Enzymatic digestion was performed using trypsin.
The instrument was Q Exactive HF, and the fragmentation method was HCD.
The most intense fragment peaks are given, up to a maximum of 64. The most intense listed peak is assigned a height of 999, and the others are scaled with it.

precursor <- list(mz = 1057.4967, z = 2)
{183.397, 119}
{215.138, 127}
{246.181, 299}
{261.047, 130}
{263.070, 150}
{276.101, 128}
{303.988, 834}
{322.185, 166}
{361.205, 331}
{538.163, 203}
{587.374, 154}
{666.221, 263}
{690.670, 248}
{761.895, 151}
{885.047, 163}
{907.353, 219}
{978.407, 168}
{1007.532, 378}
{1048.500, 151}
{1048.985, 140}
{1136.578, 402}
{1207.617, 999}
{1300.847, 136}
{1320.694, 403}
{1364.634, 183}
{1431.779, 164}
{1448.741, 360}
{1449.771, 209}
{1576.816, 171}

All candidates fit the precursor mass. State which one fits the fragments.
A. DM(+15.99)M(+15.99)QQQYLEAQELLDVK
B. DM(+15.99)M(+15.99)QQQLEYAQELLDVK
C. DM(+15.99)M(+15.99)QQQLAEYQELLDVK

Best fit: C
Series b and y, matched ions: 9 for A, 11 for B and 14 for C.

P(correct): 0.99
Identified fragments: 246.181 = y_2, 263.070 = b_2, 276.101 = int(M(+15.99)Q), 361.205 = y_3, 538.163 = b_4, 587.374 = y_5, 666.221 = b_5, 907.353 = b_7, 978.407 = b_8, 1007.532 = y_8, 1048.500 = p-H2O^2+, 1048.985 = p-NH3^2+, 1136.578 = y_9, 1207.617 = y_10, 1320.694 = y_11, 1448.741 = y_12, 1576.816 = y_13